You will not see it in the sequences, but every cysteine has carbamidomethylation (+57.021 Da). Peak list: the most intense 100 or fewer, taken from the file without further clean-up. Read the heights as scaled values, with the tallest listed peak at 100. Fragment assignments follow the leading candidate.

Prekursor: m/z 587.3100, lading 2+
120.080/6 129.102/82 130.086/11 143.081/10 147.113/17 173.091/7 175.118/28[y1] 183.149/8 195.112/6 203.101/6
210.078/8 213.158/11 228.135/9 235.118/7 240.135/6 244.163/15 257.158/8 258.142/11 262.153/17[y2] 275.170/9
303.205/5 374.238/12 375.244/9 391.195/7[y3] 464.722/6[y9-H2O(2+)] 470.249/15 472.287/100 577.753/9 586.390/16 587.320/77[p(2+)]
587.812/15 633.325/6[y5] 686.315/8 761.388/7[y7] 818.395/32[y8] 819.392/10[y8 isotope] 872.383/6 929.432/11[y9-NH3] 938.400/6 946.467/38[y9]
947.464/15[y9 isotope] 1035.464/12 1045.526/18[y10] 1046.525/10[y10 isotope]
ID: KVQGGALEESR
Chance of being right: 0.90
Calculated mass: 1172.6149 Da; Precursor mass error: -8.1 ppm; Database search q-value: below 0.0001; Residues whose order the peaks leave open: G5-A6, L7-E8

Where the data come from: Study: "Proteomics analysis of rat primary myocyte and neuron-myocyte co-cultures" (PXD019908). Sample source (organism): Rattus norvegicus. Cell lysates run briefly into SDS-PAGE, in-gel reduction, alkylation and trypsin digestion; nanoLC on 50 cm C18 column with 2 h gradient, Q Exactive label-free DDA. Protein digestion was performed with trypsin. MS instrument: Q Exactive.